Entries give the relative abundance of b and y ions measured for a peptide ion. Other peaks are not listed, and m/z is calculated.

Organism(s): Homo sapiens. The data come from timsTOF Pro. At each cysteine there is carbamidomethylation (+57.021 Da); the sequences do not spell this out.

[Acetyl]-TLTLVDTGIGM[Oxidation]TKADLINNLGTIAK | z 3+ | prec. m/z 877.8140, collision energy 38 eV
432.282	60	y4
472.282	25	y9++
489.303	31	y5
602.387	94	y6
685.377	27	b6
716.430	100	y7
730.887	40	b14++
788.400	45	b15++
830.473	42	y8
844.942	31	b16++
943.557	44	y9
1056.641	79	y10
1151.104	46	b22++
1171.668	62	y11
1242.705	48	y12
1244.688	15	y24++

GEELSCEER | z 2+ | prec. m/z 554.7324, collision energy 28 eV
304.162	3	y2
316.114	14	b3
429.198	7	b4
433.204	9	y3
516.230	1	b5
593.235	5	y4
676.261	3	b6
680.267	100	y5
793.351	37	y6
805.303	3	b7
922.393	36	y7
934.346	1	b8

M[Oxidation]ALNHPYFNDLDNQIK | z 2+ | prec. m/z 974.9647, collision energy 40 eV
332.164	97	b3
446.207	13	b4
502.298	100	y4
583.266	36	b5
617.325	33	y5
730.409	25	y6
1106.548	31	y9
1219.520	6	b10
1366.664	23	y11

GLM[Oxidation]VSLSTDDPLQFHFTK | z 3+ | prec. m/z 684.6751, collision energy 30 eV
248.160	50	y2
318.148	42	b3
395.229	30	y3
504.249	47	b5
509.279	89	y8++
532.288	5	y4
566.793	41	y9++
617.333	19	b6
674.830	17	y11++
679.356	37	y5
704.365	4	b7
718.346	39	y12++
774.888	24	y13++
807.415	17	y6
818.404	100	y14++
867.938	56	y15++
920.499	4	y7
941.456	19	y16++
1035.466	34	b10
1132.579	31	y9
1247.605	15	y10

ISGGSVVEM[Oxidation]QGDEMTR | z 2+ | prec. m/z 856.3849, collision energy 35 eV
258.145	90	b3
276.167	100	y2
315.166	31	b4
407.207	72	y3
501.267	43	b6
536.250	48	y4
600.335	24	b7
651.277	51	y5
708.298	64	y6
729.378	76	b8
836.357	57	y7
876.413	40	b9
983.392	48	y8
1004.472	35	b10
1061.493	62	b11
1112.435	40	y9
1176.520	54	b12
1211.503	22	y10
1310.572	7	y11

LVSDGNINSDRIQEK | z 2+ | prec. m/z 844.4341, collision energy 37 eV
404.214	83	y3
472.240	100	b5
788.426	51	y6
875.458	58	y7
900.442	88	b9
1102.585	52	y9

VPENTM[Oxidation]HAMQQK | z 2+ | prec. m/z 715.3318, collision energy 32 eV
605.308	100	y5
688.297	53	b6
742.366	54	y6
889.402	54	y7
1233.535	43	y10

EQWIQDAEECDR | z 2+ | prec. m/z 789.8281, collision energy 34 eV
258.108	97	b2
290.146	71	y2
444.188	38	b3
557.272	66	b4
579.219	33	y4
685.330	64	b5
708.262	67	y5
779.299	74	y6
871.394	27	b7
894.326	47	y7
1022.384	100	y8
1135.468	26	y9
1321.548	38	y10

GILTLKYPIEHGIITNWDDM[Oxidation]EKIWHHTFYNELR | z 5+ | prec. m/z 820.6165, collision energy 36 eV
284.197	59	b3
288.203	23	y2
385.245	100	b4
540.267	50	y8++
608.797	45	y9++
694.352	7	y5
701.836	39	y10++
789.487	17	b7
822.426	19	y12++
825.485	22	b15++
841.420	31	y6
882.506	19	b16++
886.947	30	y13++
942.468	37	y7
1017.978	28	y15++
1033.059	25	b18++
1075.492	38	y16++
1090.573	29	b19++
1128.666	29	b10

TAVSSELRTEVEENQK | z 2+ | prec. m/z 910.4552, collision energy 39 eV
275.171	92	y2
389.214	38	y3
518.257	100	y4
647.299	91	y5
688.351	98	b7
746.368	69	y6
1074.543	79	b10
1647.818	40	y14